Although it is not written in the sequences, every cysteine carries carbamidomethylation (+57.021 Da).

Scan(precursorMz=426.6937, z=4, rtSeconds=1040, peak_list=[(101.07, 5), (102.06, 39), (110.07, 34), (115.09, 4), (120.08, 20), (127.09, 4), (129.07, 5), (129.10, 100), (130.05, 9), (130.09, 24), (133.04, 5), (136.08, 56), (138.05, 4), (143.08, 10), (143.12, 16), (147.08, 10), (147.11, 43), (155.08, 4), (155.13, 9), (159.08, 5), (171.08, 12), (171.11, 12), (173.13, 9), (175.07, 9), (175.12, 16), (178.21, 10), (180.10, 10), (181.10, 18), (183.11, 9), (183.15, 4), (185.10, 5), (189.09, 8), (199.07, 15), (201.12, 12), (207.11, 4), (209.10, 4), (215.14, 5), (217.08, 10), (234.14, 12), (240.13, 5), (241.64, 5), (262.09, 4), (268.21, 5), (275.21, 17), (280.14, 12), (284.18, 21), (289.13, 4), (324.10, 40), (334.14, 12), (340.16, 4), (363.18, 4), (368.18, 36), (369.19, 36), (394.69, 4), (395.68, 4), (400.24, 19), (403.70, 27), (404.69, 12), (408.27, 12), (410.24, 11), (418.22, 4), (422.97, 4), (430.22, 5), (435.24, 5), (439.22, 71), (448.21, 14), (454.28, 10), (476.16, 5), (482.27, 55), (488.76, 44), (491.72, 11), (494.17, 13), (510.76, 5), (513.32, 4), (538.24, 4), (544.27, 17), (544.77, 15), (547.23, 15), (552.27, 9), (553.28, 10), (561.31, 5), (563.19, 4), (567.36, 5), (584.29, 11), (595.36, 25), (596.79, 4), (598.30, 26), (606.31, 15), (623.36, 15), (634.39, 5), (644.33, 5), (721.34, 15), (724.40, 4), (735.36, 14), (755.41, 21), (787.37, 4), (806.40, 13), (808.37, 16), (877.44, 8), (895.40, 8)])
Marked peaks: 147.11 y1 +K | 275.21 y2 +K | 435.24 y3 +C | 598.30 y4 +Y | 735.36 y5 +H | 368.18 y5++ | 806.40 y6 +A | 403.70 y6++ | 877.44 y7 +A | 439.22 y7++ | 488.76 y8++ +V | 553.28 y9++ +E | 369.19 y9+++ | 596.79 y10++ +S | 324.10 b2 +YC | 129.10 y1-H2O | 130.09 y1-NH3 | 544.27 y9-H2O++ | 544.77 y9-NH3++ | 494.17 b4-H2O | 280.14 internal AAH | 102.06 imm(E) | 110.07 imm(H) | 133.04 imm(C(cam)) | 136.08 imm(Y)
Suggested sequence: YCTSSEVAAHYCKK
Certainty: 0.99
Close rivals: nothing close
PTMs: only the fixed ones | Chemical formula: C72H110N20O24S2 | Calculated mass: 1702.7443 Da | Precursor error: +0.8 ppm | Matched intensity: 50% | Backbone bonds with an ion: 11 of 13 | Measured neutral mass: 1702.746 Da

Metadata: The sample: run type: standard; material: synthetic tryptic peptide pool. Spectra were recorded on Orbitrap Fusion ETD using HCD fragmentation. Source: synthetic peptides.